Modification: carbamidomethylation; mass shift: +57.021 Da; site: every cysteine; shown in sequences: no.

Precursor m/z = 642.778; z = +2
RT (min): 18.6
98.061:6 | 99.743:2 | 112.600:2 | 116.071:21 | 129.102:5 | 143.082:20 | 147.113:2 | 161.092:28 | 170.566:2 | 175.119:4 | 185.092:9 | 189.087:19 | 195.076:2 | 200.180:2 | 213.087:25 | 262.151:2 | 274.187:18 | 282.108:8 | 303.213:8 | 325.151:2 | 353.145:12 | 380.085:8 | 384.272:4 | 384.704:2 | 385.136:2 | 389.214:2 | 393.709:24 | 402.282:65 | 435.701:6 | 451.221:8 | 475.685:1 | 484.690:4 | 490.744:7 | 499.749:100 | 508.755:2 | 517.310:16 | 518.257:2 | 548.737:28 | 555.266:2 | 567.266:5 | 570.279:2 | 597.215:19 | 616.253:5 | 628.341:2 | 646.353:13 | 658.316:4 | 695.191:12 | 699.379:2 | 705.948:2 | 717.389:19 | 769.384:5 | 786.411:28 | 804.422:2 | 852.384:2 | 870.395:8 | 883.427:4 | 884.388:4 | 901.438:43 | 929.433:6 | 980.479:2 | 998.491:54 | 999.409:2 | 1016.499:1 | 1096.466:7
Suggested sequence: STPDS(ph)AEDVRK
Estimated probability: 0.99
Modified residues: phosphorylation on S5 | Elemental formula: C48H82N15O24P | Bonds covered: 9 of 10 | Measured neutral mass: 1283.541 Da | Termini: one end was not made by the enzyme | Residues the ladder does not order: S1-T2
Marked peaks: {"147.113": "y1+", "303.213": "y2+", "402.282": "y3+", "517.310": "y4+", "646.353": "y5+", "717.389": "y6+", "884.388": "y7+", "999.409": "y8+", "1096.466": "y9+", "548.737": "y9++", "189.087": "b2+", "129.102": "y1-H2O+", "384.272": "y3-H2O+", "628.341": "y5-H2O+", "699.379": "y6-H2O+", "786.411": "y7-H3PO4+", "393.709": "y7-H3PO4++", "901.438": "y8-H3PO4+", "451.221": "y8-H3PO4++", "998.491": "y9-H3PO4+", "499.749": "y9-H3PO4++", "161.092": "a2+", "185.092": "int(PD-CO)", "213.087": "int(PD)", "380.085": "int(PDS(ph))", "695.191": "int(PDS(ph)AED)"}

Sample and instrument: Cleavage enzyme: trypsin. Fragmentation: CID; instrument: Q Exactive HF.